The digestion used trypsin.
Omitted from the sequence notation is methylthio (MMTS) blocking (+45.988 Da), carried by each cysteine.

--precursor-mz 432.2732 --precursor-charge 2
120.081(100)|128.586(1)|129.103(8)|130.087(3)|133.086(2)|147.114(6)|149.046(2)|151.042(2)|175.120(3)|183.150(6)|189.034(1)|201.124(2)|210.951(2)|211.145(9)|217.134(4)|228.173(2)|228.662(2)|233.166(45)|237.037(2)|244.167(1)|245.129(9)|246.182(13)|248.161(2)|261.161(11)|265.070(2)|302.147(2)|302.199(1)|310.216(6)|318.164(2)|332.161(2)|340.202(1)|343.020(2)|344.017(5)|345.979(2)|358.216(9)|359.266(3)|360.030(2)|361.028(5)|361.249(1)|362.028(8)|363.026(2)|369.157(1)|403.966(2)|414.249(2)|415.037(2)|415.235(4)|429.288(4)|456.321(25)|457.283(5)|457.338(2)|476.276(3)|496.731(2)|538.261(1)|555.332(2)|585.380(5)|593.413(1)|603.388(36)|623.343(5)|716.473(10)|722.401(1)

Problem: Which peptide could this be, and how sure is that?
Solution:
1. FLFPIVK, confident

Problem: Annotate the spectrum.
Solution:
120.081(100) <imm F>|128.586(1) <none>|129.103(8) <y1-18>|130.087(3) <y1-17>|133.086(2) <none>|147.114(6) <y1>|149.046(2) <none>|151.042(2) <none>|175.120(3) <none>|183.150(6) <internal-PI-28>|189.034(1) <none>|201.124(2) <none>|210.951(2) <none>|211.145(9) <internal-PI>|217.134(4) <internal-FP-28>|228.173(2) <y2-18>|228.662(2) <y4^2>|233.166(45) <a2>|237.037(2) <none>|244.167(1) <none>|245.129(9) <internal-FP>|246.182(13) <y2>|248.161(2) <none>|261.161(11) <b2>|265.070(2) <none>|302.147(2) <none>|302.199(1) <y5^2>|310.216(6) <internal-PIV>|318.164(2) <none>|332.161(2) <none>|340.202(1) <none>|343.020(2) <none>|344.017(5) <none>|345.979(2) <none>|358.216(9) <internal-LFP>|359.266(3) <y3>|360.030(2) <none>|361.028(5) <none>|361.249(1) <none>|362.028(8) <none>|363.026(2) <none>|369.157(1) <none>|403.966(2) <none>|414.249(2) <none>|415.037(2) <none>|415.235(4) <none>|429.288(4) <none>|456.321(25) <y4>|457.283(5) <internal-FPIV>|457.338(2) <none>|476.276(3) <none>|496.731(2) <none>|538.261(1) <none>|555.332(2) <none>|585.380(5) <none>|593.413(1) <none>|603.388(36) <y5>|623.343(5) <none>|716.473(10) <y6>|722.401(1) <none>

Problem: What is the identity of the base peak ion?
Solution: The peak at m/z 120.081 is imm F: the immonium ion of phenylalanine.

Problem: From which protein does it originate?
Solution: MIOREX complex component 1 (MRX1, P40050), residues 547 to 553.

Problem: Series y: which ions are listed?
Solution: y1, y2, y3, y4, y5 and y6.

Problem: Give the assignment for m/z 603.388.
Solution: At m/z 603.388 the ion is y5, which denotes the last 5 residues (FPIVK), charge 1+.